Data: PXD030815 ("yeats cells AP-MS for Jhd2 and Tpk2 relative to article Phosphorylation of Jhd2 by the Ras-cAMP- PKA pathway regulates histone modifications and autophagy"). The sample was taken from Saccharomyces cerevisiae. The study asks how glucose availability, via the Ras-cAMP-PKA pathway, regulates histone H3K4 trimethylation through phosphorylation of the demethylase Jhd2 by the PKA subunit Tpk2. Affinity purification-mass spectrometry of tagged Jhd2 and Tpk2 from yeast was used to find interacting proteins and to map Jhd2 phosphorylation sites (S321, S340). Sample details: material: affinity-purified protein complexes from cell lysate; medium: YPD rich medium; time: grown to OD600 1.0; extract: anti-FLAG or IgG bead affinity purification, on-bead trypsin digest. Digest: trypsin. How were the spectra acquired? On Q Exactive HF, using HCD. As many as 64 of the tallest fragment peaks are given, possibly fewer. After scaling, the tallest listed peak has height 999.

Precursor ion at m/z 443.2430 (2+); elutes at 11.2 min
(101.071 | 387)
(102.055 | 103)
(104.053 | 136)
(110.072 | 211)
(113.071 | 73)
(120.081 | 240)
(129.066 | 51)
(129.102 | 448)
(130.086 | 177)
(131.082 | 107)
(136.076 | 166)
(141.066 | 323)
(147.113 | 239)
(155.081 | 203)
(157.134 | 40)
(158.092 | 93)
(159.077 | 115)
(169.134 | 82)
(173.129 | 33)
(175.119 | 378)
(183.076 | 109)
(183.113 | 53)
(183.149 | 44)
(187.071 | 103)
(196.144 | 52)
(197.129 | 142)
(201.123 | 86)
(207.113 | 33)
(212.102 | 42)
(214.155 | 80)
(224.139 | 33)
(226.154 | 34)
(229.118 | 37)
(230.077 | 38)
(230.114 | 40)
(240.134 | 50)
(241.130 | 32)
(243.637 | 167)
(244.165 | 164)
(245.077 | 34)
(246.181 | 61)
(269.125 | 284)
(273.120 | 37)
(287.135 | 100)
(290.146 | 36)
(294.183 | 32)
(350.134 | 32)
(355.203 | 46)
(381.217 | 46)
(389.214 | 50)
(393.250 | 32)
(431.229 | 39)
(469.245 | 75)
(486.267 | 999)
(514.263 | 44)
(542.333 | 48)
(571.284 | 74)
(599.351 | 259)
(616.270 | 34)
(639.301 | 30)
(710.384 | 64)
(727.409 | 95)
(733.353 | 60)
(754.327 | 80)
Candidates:
* GTQLPVDR	99%
Modifications: none; Chemical formula: C37H64N12O13; Theoretical neutral mass: 884.4716 Da; Matched intensity: 51%; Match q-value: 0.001; Protein: 1,3-beta-glucan synthase component FKS1 (FKS1, P38631); Position in protein: 1279-1286; Taxon: Saccharomyces cerevisiae; Peptide ends: one end was not made by the enzyme
Fragment assignments: [(175.119, "y1"), (290.146, "y2"), (389.214, "y3"), (486.267, "y4"), (243.637, "y4++"), (599.351, "y5"), (727.409, "y6"), (159.077, "b2"), (287.135, "b3"), (158.092, "y1-NH3"), (273.120, "y2-NH3"), (469.245, "y4-NH3"), (710.384, "y6-NH3"), (355.203, "y6-H2O++"), (141.066, "b2-H2O"), (269.125, "b3-H2O"), (131.082, "a2"), (169.134, "int PV-CO"), (197.129, "int PV"), (212.102, "int TQ-H2O"), (230.114, "int TQ"), (101.071, "imm Q")]